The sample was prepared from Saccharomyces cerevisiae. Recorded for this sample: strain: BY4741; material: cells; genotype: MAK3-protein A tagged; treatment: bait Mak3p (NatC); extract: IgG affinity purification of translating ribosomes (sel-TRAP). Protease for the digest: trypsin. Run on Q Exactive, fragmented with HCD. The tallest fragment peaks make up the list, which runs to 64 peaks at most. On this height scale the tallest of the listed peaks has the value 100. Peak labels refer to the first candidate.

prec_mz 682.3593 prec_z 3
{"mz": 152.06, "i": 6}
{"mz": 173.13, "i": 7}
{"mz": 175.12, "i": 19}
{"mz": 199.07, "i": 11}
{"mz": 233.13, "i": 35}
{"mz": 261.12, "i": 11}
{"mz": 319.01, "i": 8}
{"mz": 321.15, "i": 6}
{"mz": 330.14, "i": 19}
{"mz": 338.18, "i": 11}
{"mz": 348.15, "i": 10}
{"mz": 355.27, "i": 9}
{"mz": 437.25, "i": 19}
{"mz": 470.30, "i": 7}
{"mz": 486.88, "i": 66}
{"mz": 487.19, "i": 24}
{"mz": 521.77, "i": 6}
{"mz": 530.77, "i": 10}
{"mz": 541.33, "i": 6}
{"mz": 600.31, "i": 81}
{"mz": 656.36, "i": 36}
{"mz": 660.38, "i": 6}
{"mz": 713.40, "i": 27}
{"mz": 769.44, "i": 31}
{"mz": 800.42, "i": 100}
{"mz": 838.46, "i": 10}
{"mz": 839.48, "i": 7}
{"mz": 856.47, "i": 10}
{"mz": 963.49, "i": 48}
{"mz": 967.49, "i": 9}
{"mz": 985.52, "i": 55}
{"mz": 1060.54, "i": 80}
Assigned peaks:
ion	m/z
y1+	175.12
int(PY-CO)	233.13
int(PY)	261.12
y2-NH3+	321.15
int(PYS-H2O)	330.14
y2+	338.18
int(PYS)	348.15
b3+	355.27
y3+	437.25
b4+	470.30
y8-H2O++	521.77
y8++	530.77
b5+	541.33
y4+	600.31
b6+	656.36
y5+	713.40
b7+	769.44
y6+	800.42
b8-H2O+	838.46
b8+	856.47
y7+	963.49
b9+	985.52
y8+	1060.54
Leading candidate: KLIDADLSEPYSIYVYR
Confidence: very high
Chemical formula: C95H145N21O29
Monoisotopic mass: 2044.0517 Da
Precursor mass error: +2.1 ppm
Bond coverage: 14 of 16
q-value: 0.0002
Protein match: N-alpha-acetyltransferase 30 (MAK3, Q03503)
Position in protein: 21-37
Neutral mass: 2044.056 Da